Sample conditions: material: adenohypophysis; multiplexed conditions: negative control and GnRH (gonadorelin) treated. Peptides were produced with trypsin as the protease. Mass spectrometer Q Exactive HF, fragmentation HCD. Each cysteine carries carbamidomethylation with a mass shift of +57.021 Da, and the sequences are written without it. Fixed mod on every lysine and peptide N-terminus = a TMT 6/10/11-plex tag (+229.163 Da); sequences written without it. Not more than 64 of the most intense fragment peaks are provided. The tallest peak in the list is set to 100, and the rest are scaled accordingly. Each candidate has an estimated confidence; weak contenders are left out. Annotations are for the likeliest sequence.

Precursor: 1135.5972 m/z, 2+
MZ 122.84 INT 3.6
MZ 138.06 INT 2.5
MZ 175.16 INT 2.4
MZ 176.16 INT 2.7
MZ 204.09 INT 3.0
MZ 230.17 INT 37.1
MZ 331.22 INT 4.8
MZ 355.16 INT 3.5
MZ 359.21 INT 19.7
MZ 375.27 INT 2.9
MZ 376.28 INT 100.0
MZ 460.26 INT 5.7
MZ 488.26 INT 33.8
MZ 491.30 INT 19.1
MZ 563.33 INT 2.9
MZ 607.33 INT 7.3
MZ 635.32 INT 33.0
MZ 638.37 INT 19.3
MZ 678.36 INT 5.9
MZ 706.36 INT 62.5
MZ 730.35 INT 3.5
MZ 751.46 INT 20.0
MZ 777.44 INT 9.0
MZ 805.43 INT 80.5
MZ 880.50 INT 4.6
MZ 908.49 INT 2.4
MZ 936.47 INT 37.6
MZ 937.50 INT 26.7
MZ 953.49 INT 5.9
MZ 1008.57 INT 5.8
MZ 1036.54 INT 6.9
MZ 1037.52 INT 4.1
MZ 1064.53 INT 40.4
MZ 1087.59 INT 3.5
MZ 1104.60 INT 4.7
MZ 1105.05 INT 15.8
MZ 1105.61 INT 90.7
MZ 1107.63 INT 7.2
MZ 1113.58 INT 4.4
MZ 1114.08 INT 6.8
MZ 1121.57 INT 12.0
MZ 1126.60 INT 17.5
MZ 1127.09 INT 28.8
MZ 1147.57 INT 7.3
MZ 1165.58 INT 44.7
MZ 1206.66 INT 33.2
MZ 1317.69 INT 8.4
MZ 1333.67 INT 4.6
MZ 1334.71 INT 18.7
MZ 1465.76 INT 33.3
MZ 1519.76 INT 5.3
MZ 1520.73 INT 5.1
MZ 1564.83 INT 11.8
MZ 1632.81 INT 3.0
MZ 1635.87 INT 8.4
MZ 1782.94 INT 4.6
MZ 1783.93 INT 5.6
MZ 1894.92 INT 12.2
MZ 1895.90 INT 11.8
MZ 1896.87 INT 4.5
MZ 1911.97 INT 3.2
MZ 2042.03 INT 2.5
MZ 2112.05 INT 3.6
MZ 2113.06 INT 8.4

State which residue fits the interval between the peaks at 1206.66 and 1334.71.
Subtraction gives 128.05, which matches the residue mass of glutamine (Q) (128.06).

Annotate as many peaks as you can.
376.28	y1+ +K
491.30	y2+ +D
638.37	y3+ +F
751.46	y4+ +L
880.50	y5+ +E
1105.61	y8+ +PAG
1206.66	y9+ +T
1334.71	y10+ +Q
1465.76	y11+ +M
1564.83	y12+ +V
1635.87	y13+ +A
1782.94	y14+ +F
1911.97	y15+ +E
359.21	b1+ +E
488.26	b2+ +E
635.32	b3+ +F
706.36	b4+ +A
805.43	b5+ +V
936.47	b6+ +M
1064.53	b7+ +Q
1165.58	b8+ +T
1333.67	b10+ +PA
1632.81	b13+ +GEL
1894.92	b15+ +FD
1087.59	y8-H2O+
1317.69	y10-NH3+
1147.57	b8-H2O+
331.22	a1+
460.26	a2+
607.33	a3+
678.36	a4+
777.44	a5+
1036.54	a7+
1127.09	precursor-NH3++
355.16	internal PAGE
230.17	tag ion
1783.93	y14+ M+1

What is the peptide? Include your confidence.
1. EEFAVMQTPAGELFDK (0.99)

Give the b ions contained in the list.
b1, b2, b3, b4, b5, b6, b7, b8, b10, b13 and b15.

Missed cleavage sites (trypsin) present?
No site was missed.

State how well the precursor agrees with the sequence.
That is an error of +4.1 ppm, since the calculated m/z is 1135.5926.